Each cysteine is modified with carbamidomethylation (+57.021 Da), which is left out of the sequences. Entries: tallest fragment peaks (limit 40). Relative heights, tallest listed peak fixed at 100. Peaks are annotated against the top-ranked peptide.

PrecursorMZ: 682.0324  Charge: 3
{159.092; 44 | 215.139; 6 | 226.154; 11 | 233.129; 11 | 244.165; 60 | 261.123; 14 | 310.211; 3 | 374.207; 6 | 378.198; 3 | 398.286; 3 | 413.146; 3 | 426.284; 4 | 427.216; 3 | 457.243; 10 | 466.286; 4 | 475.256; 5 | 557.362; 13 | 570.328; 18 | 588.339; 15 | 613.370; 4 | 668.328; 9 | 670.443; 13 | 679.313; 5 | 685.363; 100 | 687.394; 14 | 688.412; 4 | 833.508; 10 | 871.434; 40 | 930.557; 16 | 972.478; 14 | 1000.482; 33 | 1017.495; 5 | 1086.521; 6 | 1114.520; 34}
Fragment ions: 244.165 (y2 +PK) | 557.362 (y5 +TLV) | 670.443 (y6 +I) | 833.508 (y7 +Y) | 930.557 (y8 +P) | 426.284 (b4) | 570.328 (b6 +SG) | 685.363 (b7 +D) | 871.434 (b8 +W) | 1000.482 (b9 +E) | 1114.520 (b10 +N) | 226.154 (y2-H2O) | 668.328 (b7-NH3) | 427.216 (b8-H2O++) | 679.313 (b12-NH3++) | 398.286 (a4) | 972.478 (a9) | 1086.521 (a10) | 215.139 (internal-IT) | 233.129 (internal-PY-CO) | 261.123 (internal-PY) | 310.211 (internal-LVP) | 374.207 (internal-PYI) | 378.198 (internal-YIT) | 475.256 (internal-PYIT) | 588.339 (internal-PYITL) | 159.092 (imm W)
ID: RLGVSGDWENPYITLVPK
Assignment confidence: 99%
Molecular formula: C94H146N24O27; Explained intensity: 92%; Protein: Isoleucine--tRNA ligase (ileS, Q8DVD3); Protein positions: 141-158; Protein's organism: Streptococcus mutans; Observed mass: 2043.075 Da

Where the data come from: Organism of origin: Streptococcus mutans serotype C. The sample: material: cytoplasmic membrane; medium: Terleckyj defined medium; genotype: sfp deletion. The proteins had been digested by trypsin. Source instrument: Q Exactive HF.